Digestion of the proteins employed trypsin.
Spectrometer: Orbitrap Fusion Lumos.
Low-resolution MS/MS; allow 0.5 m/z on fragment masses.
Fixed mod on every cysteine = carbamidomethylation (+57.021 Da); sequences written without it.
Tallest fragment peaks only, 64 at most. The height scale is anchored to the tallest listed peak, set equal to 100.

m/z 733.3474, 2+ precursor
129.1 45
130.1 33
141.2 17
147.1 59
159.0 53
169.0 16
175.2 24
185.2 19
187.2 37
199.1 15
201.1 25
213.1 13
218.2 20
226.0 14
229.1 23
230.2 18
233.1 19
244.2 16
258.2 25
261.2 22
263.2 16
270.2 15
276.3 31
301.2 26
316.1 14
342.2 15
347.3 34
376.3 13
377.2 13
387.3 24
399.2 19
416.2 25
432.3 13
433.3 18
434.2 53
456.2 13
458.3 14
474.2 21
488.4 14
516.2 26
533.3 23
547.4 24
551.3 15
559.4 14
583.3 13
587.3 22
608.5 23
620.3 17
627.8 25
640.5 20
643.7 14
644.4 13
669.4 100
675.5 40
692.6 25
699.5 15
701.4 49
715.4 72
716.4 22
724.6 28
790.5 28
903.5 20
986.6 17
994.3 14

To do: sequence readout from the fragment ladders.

The precursor appears at m/z 733.3474 with charge 2+; its neutral mass is 1464.680 Da.

The y series goes from the C-terminus, and its starting value is water plus a proton (19.018):
y1 147.1: +128.1 = K/Q
y2 276.3: +129.2 = E
y3 347.3: +71.0 = A
y4 434.2: +86.9 = S
y5 547.4: +113.2 = L/I
y6 675.5: +128.1 = K/Q
y7 790.5: +115.0 = D
y8 903.5: +113.0 = L/I
Final y -> MH+: 562.2 = unidentified residues

b ladder from the N-terminus, baseline proton = 1.007:
b? 187.2: +186.2 = a gap that fits W, or A + D, or E + G, or S + V (order open)
b? 301.2: +114.0 = N
b? 416.2: +115.0 = D

b 416.2 plus y 903.5 differs from the neutral mass plus two protons by 147.0 = maybe F, or M(+15.99)

The steps fix {186.2}ND{147.0}LD(K/Q)LSAE(K/Q), where a mass stands for residues that they leave open. Any L could be I.

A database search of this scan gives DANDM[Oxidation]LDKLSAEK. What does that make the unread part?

The gap of 186.2 is DA, calculated 186.064.
The gap of 147.0 is M[Oxidation], calculated 147.035.
The peptide's calculated mass is 1464.677 Da.

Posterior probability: 99%
Peak labels: y1-H2O+ at 129.1, y1+ at 147.1, a2+ at 159.0, b2+ at 187.2, y2-H2O+ at 258.2, y2+ at 276.3, b3+ at 301.2, y3+ at 347.3, b4-NH3+ at 399.2, b4+ at 416.2, y4+ at 434.2, y5+ at 547.4, y11++ at 640.5, y6+ at 675.5, precursor-H2O++ at 724.6, y7+ at 790.5, y8+ at 903.5